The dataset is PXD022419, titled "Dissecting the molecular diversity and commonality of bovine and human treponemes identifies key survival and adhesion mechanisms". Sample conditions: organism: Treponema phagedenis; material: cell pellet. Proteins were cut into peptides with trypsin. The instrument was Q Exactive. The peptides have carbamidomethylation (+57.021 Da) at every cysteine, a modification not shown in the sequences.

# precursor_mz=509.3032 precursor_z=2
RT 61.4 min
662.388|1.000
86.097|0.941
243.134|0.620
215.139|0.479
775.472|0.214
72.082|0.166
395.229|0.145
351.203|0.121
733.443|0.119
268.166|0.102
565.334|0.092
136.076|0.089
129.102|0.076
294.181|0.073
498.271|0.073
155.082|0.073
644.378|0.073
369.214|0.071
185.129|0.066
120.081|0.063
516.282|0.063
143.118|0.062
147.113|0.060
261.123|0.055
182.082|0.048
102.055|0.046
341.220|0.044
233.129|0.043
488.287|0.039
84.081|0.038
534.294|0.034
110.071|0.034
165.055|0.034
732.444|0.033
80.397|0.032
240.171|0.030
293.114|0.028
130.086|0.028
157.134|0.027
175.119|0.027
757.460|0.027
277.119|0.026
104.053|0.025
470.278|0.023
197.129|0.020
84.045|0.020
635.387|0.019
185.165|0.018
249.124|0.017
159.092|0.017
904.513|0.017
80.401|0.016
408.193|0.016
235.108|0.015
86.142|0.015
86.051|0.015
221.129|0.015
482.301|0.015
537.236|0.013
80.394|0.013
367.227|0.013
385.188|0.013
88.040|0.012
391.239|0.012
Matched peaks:
84.045 immonium E-H2O
84.081 immonium K-NH3
86.097 immonium L/I
102.055 immonium E
120.081 immonium F
129.102 y1-H2O
130.086 y1-NH3
147.113 y1
155.082 int(PG)
215.139 a2
221.129 int(TF-CO)
243.134 b2
249.124 int(TF)
268.166 int(IPG)
294.181 y2
369.214 int(PGLT)
395.229 y3
516.282 int(PGLTF)
565.334 y5
644.378 y6-H2O
662.388 y6
757.460 y7-H2O
775.472 y7
904.513 y8
Proposed sequence: IEIPGLTFK, fairly confident, 85%; alternatively IELPGLTFK, doubtful, 10%
These differ only by I and L, which have the same mass.
Modifications: none
Chemical formula: C49H80N10O13
Cleavages seen: 7 of 8
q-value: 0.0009
Residues the ladder does not order: G5-L6